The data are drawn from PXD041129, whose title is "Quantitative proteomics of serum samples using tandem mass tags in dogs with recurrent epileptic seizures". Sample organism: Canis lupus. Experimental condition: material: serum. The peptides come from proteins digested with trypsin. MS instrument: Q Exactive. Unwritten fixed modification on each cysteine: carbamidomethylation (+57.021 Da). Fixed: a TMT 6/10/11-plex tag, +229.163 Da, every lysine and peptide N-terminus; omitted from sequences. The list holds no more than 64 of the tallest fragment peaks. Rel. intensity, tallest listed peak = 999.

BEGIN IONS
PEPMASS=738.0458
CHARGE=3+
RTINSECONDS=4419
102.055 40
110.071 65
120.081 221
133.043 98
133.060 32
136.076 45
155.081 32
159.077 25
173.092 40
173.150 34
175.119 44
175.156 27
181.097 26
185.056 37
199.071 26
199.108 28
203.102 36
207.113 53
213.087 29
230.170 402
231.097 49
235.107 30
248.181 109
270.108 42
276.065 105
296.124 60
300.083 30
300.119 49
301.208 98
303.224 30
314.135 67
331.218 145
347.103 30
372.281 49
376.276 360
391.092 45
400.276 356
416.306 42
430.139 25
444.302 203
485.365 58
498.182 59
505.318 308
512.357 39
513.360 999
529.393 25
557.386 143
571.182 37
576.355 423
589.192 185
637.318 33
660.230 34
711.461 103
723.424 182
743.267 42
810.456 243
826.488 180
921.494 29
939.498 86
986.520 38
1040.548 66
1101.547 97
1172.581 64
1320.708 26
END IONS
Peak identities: y1 (376.276) | y2 (505.318) | y3 (576.355) | y4 (723.424) | y5 (810.456) | y6 (939.498) | y7 (1040.548) | b1 (301.208) | b2 (400.276) | b3 (513.360) | b5 (711.461) | b6 (826.488) | b7 (986.520) | b8 (1101.547) | b9 (1172.581) | y6-H2O (921.494) | a2 (372.281) | a3 (485.365) | int. AT-H2O (155.081) | int. AT (173.092) | int. PT-H2O (181.097) | int. PT (199.108) | int. TE-CO (203.102) | int. SF-CO (207.113) | int. TE-H2O (213.087) | int. TE (231.097) | int. SF (235.107) | int. DC (276.065) | int. PTD-H2O (296.124) | int. PTD (314.135) | int. CDA (347.103) | int. DCD (391.092) | int. PTDCD (589.192) | int. PTDCDA (660.230) | immonium E (102.055) | immonium F (120.081) | immonium C(cam) (133.043) | whole tag (230.170)
Top hit: AVIPTDCDATESFAEK (prob. 0.99)
Error: +0.9 ppm
Explained intensity: 79%
Bonds covered: 14 of 15
Termini: one end was not made by the enzyme